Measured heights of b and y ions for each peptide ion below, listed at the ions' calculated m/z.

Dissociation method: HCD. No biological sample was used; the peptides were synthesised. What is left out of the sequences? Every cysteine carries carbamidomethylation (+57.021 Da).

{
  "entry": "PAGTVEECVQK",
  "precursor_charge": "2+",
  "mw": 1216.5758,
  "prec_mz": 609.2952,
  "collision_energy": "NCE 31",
  "mzs": [147.113, 169.097, 226.119, 275.171, 327.166, 374.240, 426.235, 446.216, 496.740, 534.270, 555.277, 560.769, 663.313, 684.320, 792.356, 844.351, 891.424, 943.419, 992.472, 1049.493, 1071.478, 1120.530],
  "intensities": [23, 98, 36, 19, 42, 8, 20, 3, 4, 17, 13, 9, 29, 11, 61, 9, 46, 9, 15, 100, 8, 48],
  "ann": ["y1", "b2", "b3", "y2", "b4", "y3", "b5", "y7(2+)", "y8(2+)", "y4", "b6", "y10(2+)", "y5", "b7", "y6", "b8", "y7", "b9", "y8", "y9", "b10", "y10"]
}

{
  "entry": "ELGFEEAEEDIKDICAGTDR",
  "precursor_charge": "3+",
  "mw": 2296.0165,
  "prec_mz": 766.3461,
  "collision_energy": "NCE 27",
  "mzs": [175.119, 243.134, 300.155, 340.145, 448.215, 518.248, 519.252, 574.790, 576.266, 632.304, 679.283, 696.825, 761.346, 792.367, 796.865, 861.386, 907.394, 925.907, 999.441, 1027.952, 1035.489, 1263.600],
  "intensities": [9, 19, 10, 4, 9, 10, 8, 9, 4, 12, 24, 15, 43, 8, 52, 68, 18, 79, 14, 100, 13, 6],
  "ann": ["y1", "b2", "b3", "y6(2+)", "y4", "y9(2+)", "y5", "y10(2+)", "b5", "y11(2+)", "y6", "y12(2+)", "y13(2+)", "y7", "y14(2+)", "y15(2+)", "y8", "y16(2+)", "y17(2+)", "y18(2+)", "y9", "y11"]
}

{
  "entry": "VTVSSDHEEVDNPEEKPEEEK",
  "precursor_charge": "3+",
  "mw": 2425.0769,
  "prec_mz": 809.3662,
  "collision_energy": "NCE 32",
  "mzs": [147.113, 201.123, 276.155, 316.150, 380.198, 405.198, 444.719, 492.717, 509.240, 534.241, 557.767, 614.788, 631.293, 656.786, 672.302, 721.836, 726.342, 759.388, 786.357, 850.878, 855.384, 888.431, 919.408, 976.921, 984.427, 1011.450, 1017.474, 1020.437, 1063.953, 1083.495, 1113.488, 1114.526, 1164.011, 1198.522, 1228.569, 1312.565, 1343.596, 1442.665, 1571.707, 1700.750],
  "intensities": [13, 44, 16, 1, 1, 9, 2, 1, 1, 5, 36, 8, 100, 2, 1, 1, 5, 21, 3, 4, 8, 21, 15, 6, 10, 2, 12, 8, 17, 6, 15, 37, 6, 10, 10, 11, 9, 3, 3, 4],
  "ann": ["y1", "b2", "y2", "y5(2+)", "y6(2+)", "y3", "y7(2+)", "b9(2+)", "y8(2+)", "y4", "y9(2+)", "y10(2+)", "y5", "b12(2+)", "y11(2+)", "y12(2+)", "b7", "y6", "y13(2+)", "y14(2+)", "b8", "y7", "y15(2+)", "y16(2+)", "b9", "b18(2+)", "y8", "y17(2+)", "y18(2+)", "b10", "y19(2+)", "y9", "y20(2+)", "b11", "y10", "b12", "y11", "y12", "y13", "y14"]
}

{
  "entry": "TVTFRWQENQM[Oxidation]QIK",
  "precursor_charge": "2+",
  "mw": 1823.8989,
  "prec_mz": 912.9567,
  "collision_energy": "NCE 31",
  "mzs": [147.113, 201.123, 260.197, 388.255, 605.341, 645.815, 719.333, 777.392, 791.420, 812.899, 906.435, 919.478, 1048.521, 1162.564, 1290.623, 1437.658],
  "intensities": [80, 50, 74, 21, 45, 21, 46, 18, 20, 16, 16, 64, 100, 54, 46, 15],
  "ann": ["y1", "b2", "y2", "y3", "b5", "b10(2+)", "b11(2+)", "y6", "b6", "y12(2+)", "y7", "b7", "b8", "b9", "b10", "b11"]
}

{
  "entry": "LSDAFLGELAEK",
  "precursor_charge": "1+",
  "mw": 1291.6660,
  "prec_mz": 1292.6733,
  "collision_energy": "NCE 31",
  "mzs": [147.113, 276.155, 347.193, 387.187, 460.277, 534.256, 589.319, 646.341, 647.340, 704.361, 759.425, 833.404, 906.493, 946.488, 977.530, 1017.525, 1092.557, 1146.568, 1179.589],
  "intensities": [1, 4, 7, 5, 59, 30, 23, 100, 23, 10, 52, 71, 23, 55, 64, 45, 17, 38, 6],
  "ann": ["y1", "y2", "y3", "b4", "y4", "b5", "y5", "y6", "b6", "b7", "y7", "b8", "y8", "b9", "y9", "b10", "y10", "b11", "y11"]
}

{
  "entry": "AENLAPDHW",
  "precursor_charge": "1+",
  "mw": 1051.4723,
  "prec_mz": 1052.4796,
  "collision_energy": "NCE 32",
  "mzs": [201.087, 315.130, 342.156, 428.214, 457.183, 499.251, 554.236, 625.273, 738.357, 848.390, 852.400],
  "intensities": [3, 23, 61, 16, 11, 9, 100, 22, 4, 14, 6],
  "ann": ["b2", "b3", "y2", "b4", "y3", "b5", "y4", "y5", "y6", "b8", "y7"]
}

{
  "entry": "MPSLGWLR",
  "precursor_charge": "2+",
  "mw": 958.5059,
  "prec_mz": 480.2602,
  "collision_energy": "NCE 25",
  "mzs": [175.119, 229.101, 288.203, 316.133, 322.698, 366.214, 414.740, 429.217, 474.282, 486.238, 531.304, 644.388, 672.317, 731.420, 785.401, 828.473],
  "intensities": [3, 9, 1, 5, 1, 1, 100, 2, 3, 1, 24, 9, 1, 31, 1, 36],
  "ann": ["y1", "b2", "y2", "b3", "y5(2+)", "y6(2+)", "y7(2+)", "b4", "y3", "b5", "y4", "y5", "b6", "y6", "b7", "y7"]
}

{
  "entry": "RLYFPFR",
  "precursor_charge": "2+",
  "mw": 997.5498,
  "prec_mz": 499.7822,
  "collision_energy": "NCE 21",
  "mzs": [175.119, 339.192, 419.240, 433.256, 580.324, 729.372, 824.445, 842.456],
  "intensities": [100, 12, 8, 10, 53, 15, 100, 41],
  "ann": ["y1", "b5(2+)", "y3", "b3", "b4", "y5", "b6", "y6"]
}

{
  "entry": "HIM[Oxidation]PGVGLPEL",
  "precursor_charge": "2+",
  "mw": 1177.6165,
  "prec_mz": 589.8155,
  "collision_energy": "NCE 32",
  "mzs": [132.102, 251.150, 261.145, 326.168, 354.679, 358.197, 398.186, 471.281, 552.260, 651.328, 708.350, 821.434, 1047.529],
  "intensities": [9, 5, 7, 2, 5, 100, 15, 2, 2, 10, 36, 80, 8],
  "ann": ["y1", "b2", "y2", "b6(2+)", "b7(2+)", "y3", "b3", "y4", "b5", "b6", "b7", "b8", "b10"]
}

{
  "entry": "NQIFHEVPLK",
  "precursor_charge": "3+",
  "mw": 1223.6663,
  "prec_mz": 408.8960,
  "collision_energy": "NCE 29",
  "mzs": [147.113, 179.128, 243.109, 260.197, 356.193, 357.250, 361.713, 385.185, 435.248, 456.318, 491.790, 585.361, 722.420, 769.363, 868.431, 869.488],
  "intensities": [40, 10, 12, 12, 3, 72, 61, 2, 100, 13, 14, 28, 17, 1, 3, 7],
  "ann": ["y1", "y3(2+)", "b2", "y2", "b3", "y3", "y6(2+)", "b6(2+)", "y7(2+)", "y4", "y8(2+)", "y5", "y6", "b6", "b7", "y7"]
}

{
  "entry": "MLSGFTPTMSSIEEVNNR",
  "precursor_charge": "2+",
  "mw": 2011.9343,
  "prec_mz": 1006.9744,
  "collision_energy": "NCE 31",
  "mzs": [175.119, 245.132, 289.162, 332.164, 389.185, 403.205, 502.273, 536.254, 631.316, 637.301, 688.827, 739.351, 760.358, 873.442, 960.474, 1047.506, 1178.547, 1279.595, 1376.647, 1477.695, 1624.764, 1681.785, 1768.817],
  "intensities": [7, 7, 3, 3, 2, 7, 8, 2, 10, 3, 6, 4, 10, 5, 11, 20, 11, 10, 100, 18, 4, 3, 4],
  "ann": ["y1", "b2", "y2", "b3", "b4", "y3", "y4", "b5", "y5", "b6", "y12(2+)", "y13(2+)", "y6", "y7", "y8", "y9", "y10", "y11", "y12", "y13", "y14", "y15", "y16"]
}

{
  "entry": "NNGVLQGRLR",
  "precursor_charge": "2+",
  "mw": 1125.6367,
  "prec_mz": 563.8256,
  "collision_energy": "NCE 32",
  "mzs": [175.119, 229.093, 286.115, 288.203, 371.738, 385.183, 449.783, 501.326, 506.804, 629.384, 742.468, 839.448, 898.558, 952.532],
  "intensities": [100, 79, 96, 23, 15, 40, 35, 25, 40, 33, 61, 27, 27, 33],
  "ann": ["y1", "b2", "b3", "y2", "y6(2+)", "b4", "y8(2+)", "y4", "y9(2+)", "y5", "y6", "b8", "y8", "b9"]
}

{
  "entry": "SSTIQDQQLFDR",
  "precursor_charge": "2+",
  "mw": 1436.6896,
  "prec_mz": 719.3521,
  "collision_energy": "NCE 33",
  "mzs": [175.071, 175.119, 276.119, 290.146, 389.203, 437.214, 517.262, 525.254, 550.298, 581.796, 678.357, 806.416, 888.406, 921.442, 1049.501, 1162.585, 1263.633],
  "intensities": [4, 37, 18, 24, 7, 42, 3, 4, 27, 1, 20, 39, 2, 82, 100, 21, 7],
  "ann": ["b2", "y1", "b3", "y2", "b4", "y3", "b5", "y8(2+)", "y4", "y9(2+)", "y5", "y6", "b8", "y7", "y8", "y9", "y10"]
}